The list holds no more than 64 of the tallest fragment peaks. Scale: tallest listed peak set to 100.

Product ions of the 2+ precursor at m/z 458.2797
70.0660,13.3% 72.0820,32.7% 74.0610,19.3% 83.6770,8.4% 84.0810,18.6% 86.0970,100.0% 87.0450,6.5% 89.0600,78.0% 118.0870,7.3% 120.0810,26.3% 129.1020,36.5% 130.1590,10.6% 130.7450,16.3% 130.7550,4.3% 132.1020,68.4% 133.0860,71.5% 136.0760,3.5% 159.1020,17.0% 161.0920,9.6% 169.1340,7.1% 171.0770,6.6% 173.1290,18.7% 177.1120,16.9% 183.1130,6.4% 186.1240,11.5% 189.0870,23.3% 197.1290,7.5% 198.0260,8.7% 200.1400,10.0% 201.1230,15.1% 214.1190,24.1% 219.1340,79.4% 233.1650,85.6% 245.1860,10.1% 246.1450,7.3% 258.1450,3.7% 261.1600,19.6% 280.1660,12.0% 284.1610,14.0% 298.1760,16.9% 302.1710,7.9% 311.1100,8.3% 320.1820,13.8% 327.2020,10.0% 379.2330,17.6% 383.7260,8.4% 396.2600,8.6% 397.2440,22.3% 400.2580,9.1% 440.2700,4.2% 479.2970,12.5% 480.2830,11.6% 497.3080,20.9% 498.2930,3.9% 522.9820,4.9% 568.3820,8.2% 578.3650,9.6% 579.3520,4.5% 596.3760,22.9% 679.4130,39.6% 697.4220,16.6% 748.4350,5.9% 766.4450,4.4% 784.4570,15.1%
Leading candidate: KAPVTVTSL
Estimated probability: 99%
Molecular formula: C41H74N10O13 | Error: +1.3 ppm | Share of listed intensity explained: 56% | Bonds covered: 6 of 8 | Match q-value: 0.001 | Source protein: Host cell factor 1 (HCFC1, P51610) | Location: 511-519 | Species: Homo sapiens | Measured neutral mass: 914.545 Da
Labelled peaks:
mz,ion
70.0660,Imm-P
72.0820,Imm-V
74.0610,Imm-T
84.0810,Imm-K-NH3
86.0970,Imm-L/I
132.1020,y1
161.0920,internal TS-CO
169.1340,internal PV-CO
171.0770,internal TS-H2O
183.1130,b2-NH3
189.0870,internal TS
197.1290,internal PV
200.1400,b2
201.1230,y2-H2O
219.1340,y2
280.1660,b3-NH3
298.1760,internal PVT
302.1710,y3-H2O
320.1820,y3
379.2330,b4-NH3
383.7260,b8-H2O++
396.2600,b4
397.2440,internal PVTV
479.2970,b5-H2O
480.2830,b5-NH3
497.3080,b5
498.2930,internal PVTVT
568.3820,a6
578.3650,b6-H2O
579.3520,b6-NH3
596.3760,b6
679.4130,b7-H2O
697.4220,b7
766.4450,b8-H2O
784.4570,b8

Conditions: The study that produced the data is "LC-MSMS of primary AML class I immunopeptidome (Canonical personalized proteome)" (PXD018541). The sample under study is from Homo sapiens. The study sought tumor-specific antigens for an anti-leukemia vaccine by deep profiling of MHC class I-presented peptides from primary acute myeloid leukemia samples of 19 patients. Immunopeptidomes were searched against personalized canonical proteomes derived from each patient's RNA sequencing. One patient sample was expanded as a xenograft tumor in immunodeficient mice. Conditions of this sample: material: leukemic blasts; clinical group: acute myeloid leukemia; extract: MHC class I peptides. The analysis was done without digesting the sample with a protease. What were the spectra measured on? Q Exactive HF.